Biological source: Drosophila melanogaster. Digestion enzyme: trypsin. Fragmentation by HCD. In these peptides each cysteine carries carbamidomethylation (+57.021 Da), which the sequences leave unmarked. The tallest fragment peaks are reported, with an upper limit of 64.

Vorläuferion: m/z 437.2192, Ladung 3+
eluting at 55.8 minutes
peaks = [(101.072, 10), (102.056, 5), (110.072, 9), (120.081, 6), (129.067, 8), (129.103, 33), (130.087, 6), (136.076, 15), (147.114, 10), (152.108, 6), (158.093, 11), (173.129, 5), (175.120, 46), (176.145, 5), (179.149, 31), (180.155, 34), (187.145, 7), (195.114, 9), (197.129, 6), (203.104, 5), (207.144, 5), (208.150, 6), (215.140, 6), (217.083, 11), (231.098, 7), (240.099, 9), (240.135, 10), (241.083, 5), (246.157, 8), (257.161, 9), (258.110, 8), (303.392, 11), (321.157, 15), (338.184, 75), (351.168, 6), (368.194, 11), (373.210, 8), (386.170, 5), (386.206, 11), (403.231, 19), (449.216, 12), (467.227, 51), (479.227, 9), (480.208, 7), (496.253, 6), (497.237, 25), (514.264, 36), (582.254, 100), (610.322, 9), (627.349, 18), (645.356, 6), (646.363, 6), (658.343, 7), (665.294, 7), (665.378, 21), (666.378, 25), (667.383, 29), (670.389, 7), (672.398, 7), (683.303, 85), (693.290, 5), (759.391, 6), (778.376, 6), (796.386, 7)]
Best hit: KQEQLTDEYR, probability 0.99
PTMs: none | Error: +3.6 ppm | Share of listed intensity explained: 63% | Bonds covered: 8 of 9 | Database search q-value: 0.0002 | Protein match: Glutathione S transferase T1 (GstT1, Q7K0B6) | Organism: Drosophila melanogaster | Observed mass: 1308.636 Da | Stretches of unproven order: K1-Q2
Peaks accounted for: 101.07 Q immonium | 102.06 E immonium | 136.08 Y immonium | 158.09 y(1)-NH3 | 175.12 y(1) | 187.15 int. LT-CO | 197.13 int. LT-H2O | 215.14 int. LT | 217.08 int. TD | 240.10 int. QE-H2O | 240.14 b(2)-NH3 | 257.16 b(2) | 258.11 int. QE | 321.16 y(2)-NH3 | 338.18 y(2) | 368.19 b(3)-H2O | 386.17 int. QEQ | 386.21 b(3) | 449.22 y(3)-H2O | 467.23 y(3) | 496.25 b(4)-H2O | 497.24 b(4)-NH3 | 514.26 b(4) | 582.25 y(4) | 610.32 b(5)-NH3 | 627.35 b(5) | 665.29 y(5)-H2O | 683.30 y(5) | 778.38 y(6)-H2O | 796.39 y(6)